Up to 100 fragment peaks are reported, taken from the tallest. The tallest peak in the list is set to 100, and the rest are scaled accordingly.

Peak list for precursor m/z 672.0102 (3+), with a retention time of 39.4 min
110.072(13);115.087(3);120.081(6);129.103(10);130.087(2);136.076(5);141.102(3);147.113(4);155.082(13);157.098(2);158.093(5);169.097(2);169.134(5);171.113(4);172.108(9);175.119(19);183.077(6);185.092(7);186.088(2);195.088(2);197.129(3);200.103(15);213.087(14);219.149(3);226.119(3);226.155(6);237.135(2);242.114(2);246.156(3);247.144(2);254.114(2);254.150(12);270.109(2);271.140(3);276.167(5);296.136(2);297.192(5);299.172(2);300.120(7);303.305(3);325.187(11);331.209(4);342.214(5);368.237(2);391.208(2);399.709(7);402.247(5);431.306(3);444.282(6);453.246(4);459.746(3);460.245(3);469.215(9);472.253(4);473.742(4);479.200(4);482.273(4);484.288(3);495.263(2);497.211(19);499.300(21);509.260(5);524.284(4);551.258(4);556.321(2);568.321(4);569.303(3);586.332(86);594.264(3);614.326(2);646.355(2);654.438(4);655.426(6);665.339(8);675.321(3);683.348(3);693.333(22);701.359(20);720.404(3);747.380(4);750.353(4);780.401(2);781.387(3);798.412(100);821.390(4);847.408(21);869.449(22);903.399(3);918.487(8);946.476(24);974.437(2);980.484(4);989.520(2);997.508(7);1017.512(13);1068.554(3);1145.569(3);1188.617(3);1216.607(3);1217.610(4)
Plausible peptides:
1) GSGTGHPVPGVAQAPDSPAGVR (very strong)
Modifications: none
Formula: C85H136N28O29
Calculated monoisotopic mass: 2013.0028 Da
Mass error: +3.0 ppm
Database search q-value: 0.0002
Source protein: Beta-1-syntrophin (Sntb1, Q99L88)
Residues: 70-91
Organism: Mus musculus
Ions assigned: 110.072 [immonium H], 129.103 [int(GV-CO)], 141.102 [int(AP-CO)], 155.082 [int(PG)], 157.098 [int(GV)], 158.093 [y1-NH3], 169.097 [int(AP)], 169.134 [int(PV-CO)], 171.113 [int(VA)], 172.108 [int(AQ-CO)], 175.119 [y1], 185.092 [int(SP)], 195.088 [int(GH)], 197.129 [int(PV)], 200.103 [int(AQ)], 213.087 [int(PD)], 226.119 [int(PAG)], 254.150 [int(VPG)], 271.140 [int(AQA)], 296.136 [int(TGH)], 299.172 [int(VAQ)], 300.120 [int(PDS)], 325.187 [int(PGVA)], 331.209 [y3], 391.208 [int(GHPV)], 399.709 [y8(2+)], 402.247 [y4], 453.246 [int(PGVAQ)], 469.215 [a6], 473.742 [b11(2+)], 479.200 [b6-H2O], 482.273 [y5-NH3], 497.211 [b6], 499.300 [y5], 509.260 [b12(2+)], 524.284 [int(PGVAQA)], 568.321 [y6-H2O], 569.303 [y6-NH3], 586.332 [y6], 594.264 [b7], 665.339 [a8], 675.321 [b8-H2O], 683.348 [y7-H2O], 693.333 [b8], 701.359 [y7], 780.401 [y8-H2O], 781.387 [y8-NH3], 798.412 [y8], 847.408 [b10], 869.449 [y9], 918.487 [a11], 946.476 [b11], 980.484 [y10-NH3], 989.520 [a12], 997.508 [y10], 1017.512 [b12], 1068.554 [y11], 1145.569 [b13], 1188.617 [a14], 1216.607 [b14], 1217.610 [b14 iso1]

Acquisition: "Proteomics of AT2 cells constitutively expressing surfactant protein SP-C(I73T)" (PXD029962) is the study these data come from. The biological material was derived from Mus musculus. Experimental condition: strain: C57BL/6J; material: isolated lung alveolar type 2 cells; genotype: Sftpc I73T knock-in with Emc3 deletion in AT2 cells (I73T/CreERT;Emc3 flox/flox). The digestion used trypsin. Acquired on Q Exactive HF with HCD.